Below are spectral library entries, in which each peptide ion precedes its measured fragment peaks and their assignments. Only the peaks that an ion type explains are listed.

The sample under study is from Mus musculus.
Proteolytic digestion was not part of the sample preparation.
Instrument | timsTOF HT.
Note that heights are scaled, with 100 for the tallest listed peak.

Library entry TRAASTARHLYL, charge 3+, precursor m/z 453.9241
295.164;5 <y2>,
400.228;3 <b4>,
408.229;12 <b8++>,
476.760;73 <b9++>,
516.285;4 <y9++>,
524.791;5 <b10-NH3++>,
533.304;100 <b10++>,
614.833;40 <b11++>,
659.356;3 <b7>,
815.444;9 <b8>
Reliability: 0.99

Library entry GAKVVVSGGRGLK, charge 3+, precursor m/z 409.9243
338.224;5 <b4-H2O>,
356.230;16 <b4>,
358.184;5 <internal SGGR>,
387.234;19 <y8++>,
455.298;9 <b5>,
456.295;8 <y4-NH3>,
486.310;11 <y10++>,
530.345;6 <y5>,
550.353;5 <y11++>,
587.357;10 <y6>,
656.388;7 <y7-H2O>,
674.397;100 <y7>,
698.429;7 <b8>,
773.465;46 <y8>,
872.535;6 <y9>
Reliability: 0.99

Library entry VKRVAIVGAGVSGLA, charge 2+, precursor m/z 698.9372
476.306;45 <b10++>,
485.280;14 <y6-H2O>,
525.842;30 <b11++>,
569.353;14 <b12++>,
588.867;32 <b13-H2O++>,
597.875;37 <b13++>,
631.347;21 <y8>,
654.414;100 <b14++>,
667.466;42 <b6>,
689.935;13 <prec-H2O++>,
730.409;35 <y9>,
766.540;23 <b7>,
843.493;10 <y10>,
894.586;43 <b9>,
951.615;17 <b10>,
1050.678;11 <b11>
Reliability: 0.99

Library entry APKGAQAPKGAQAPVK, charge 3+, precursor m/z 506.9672
257.125;13 <internal GAQ>,
482.272;13 <internal PKGAQ>,
483.281;17 <y15+++>,
483.615;21 <y15+++ M+1>,
501.292;13 <prec-NH3+++>,
525.304;15 <y5-NH3>,
539.308;21 <y11-NH3++>,
553.307;100 <b6>,
583.338;13 <y12++>,
588.832;14 <b13++>,
611.849;66 <y13++>,
624.348;35 <b7>,
670.396;25 <y7>,
675.896;96 <y14++>,
721.398;13 <b8>,
895.538;48 <y9>
Reliability: 0.99